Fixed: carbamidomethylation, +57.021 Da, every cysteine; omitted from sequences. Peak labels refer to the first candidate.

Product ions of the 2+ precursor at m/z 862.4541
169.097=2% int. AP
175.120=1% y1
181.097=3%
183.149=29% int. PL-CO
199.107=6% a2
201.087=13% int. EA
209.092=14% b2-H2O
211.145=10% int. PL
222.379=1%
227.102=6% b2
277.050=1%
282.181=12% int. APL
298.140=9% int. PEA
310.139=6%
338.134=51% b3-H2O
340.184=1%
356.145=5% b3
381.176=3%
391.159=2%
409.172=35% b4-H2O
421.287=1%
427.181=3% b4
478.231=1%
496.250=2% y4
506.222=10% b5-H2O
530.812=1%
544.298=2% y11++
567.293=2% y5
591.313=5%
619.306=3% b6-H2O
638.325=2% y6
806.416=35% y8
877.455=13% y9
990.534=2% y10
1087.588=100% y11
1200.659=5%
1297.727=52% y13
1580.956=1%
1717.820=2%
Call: EPEAPLPLAPAAASFSR
Probability: 99%
Close rivals: n/a
Elemental formula: C78H122N20O24
Mass error: -0.3 ppm
Matched intensity: 92%
Species: Verticillium dahliae

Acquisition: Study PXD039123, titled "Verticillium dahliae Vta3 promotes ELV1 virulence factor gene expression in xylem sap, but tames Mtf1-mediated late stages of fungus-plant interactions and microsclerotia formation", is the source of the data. The sample derives from Verticillium dahliae JR2. Protease: trypsin. Instrument | Q Exactive HF. Fragment m/z values are singly charged equivalents where a charge could be assigned, and as recorded otherwise.